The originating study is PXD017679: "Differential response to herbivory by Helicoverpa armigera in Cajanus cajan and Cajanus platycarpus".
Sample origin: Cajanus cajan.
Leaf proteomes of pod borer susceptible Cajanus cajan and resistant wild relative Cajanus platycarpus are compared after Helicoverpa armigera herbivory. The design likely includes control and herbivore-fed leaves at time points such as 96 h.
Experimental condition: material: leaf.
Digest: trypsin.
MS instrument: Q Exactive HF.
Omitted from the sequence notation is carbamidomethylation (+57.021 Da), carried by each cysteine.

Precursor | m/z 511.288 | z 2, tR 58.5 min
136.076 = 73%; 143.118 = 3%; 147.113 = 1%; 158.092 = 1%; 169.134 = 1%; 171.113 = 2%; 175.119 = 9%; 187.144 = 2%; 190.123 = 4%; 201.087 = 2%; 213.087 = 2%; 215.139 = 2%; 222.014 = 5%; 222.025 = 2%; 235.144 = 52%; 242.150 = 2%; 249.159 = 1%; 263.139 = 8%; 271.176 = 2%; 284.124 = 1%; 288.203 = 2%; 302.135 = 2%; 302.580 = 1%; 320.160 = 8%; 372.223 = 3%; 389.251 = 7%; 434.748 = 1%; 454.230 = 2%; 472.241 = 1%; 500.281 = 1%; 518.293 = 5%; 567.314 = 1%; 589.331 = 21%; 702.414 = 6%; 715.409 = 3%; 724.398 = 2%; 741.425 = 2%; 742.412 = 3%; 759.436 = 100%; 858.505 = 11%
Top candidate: YVGLAETIR [99%]
Modifications: none; Elemental formula: C46H76N12O14; Theoretical neutral mass: 1020.5604 Da; Intensity explained: 93%; Cleavages seen: 8 of 8; Protein match: ATP synthase subunit beta, chloroplastic (atpB, A0A1D8DBZ8); Species: Cajanus cajan
Fragment assignments:
136.076 = 73% (immonium Y); 143.118 = 3% (int. GL-CO); 147.113 = 1% (unassigned); 158.092 = 1% (y1-NH3); 169.134 = 1% (unassigned); 171.113 = 2% (int. GL); 175.119 = 9% (y1); 187.144 = 2% (int. TI-CO); 190.123 = 4% (unassigned); 201.087 = 2% (int. AE); 213.087 = 2% (unassigned); 215.139 = 2% (int. TI); 222.014 = 5% (unassigned); 222.025 = 2% (unassigned); 235.144 = 52% (a2); 242.150 = 2% (int. GLA); 249.159 = 1% (unassigned); 263.139 = 8% (b2); 271.176 = 2% (y2-NH3); 284.124 = 1% (int. AET-H2O); 288.203 = 2% (y2); 302.135 = 2% (int. AET); 302.580 = 1% (unassigned); 320.160 = 8% (b3); 372.223 = 3% (y3-NH3); 389.251 = 7% (y3); 434.748 = 1% (unassigned); 454.230 = 2% (unassigned); 472.241 = 1% (unassigned); 500.281 = 1% (y4-H2O); 518.293 = 5% (y4); 567.314 = 1% (unassigned); 589.331 = 21% (y5); 702.414 = 6% (y6); 715.409 = 3% (unassigned); 724.398 = 2% (unassigned); 741.425 = 2% (y7-H2O); 742.412 = 3% (y7-NH3); 759.436 = 100% (y7); 858.505 = 11% (y8)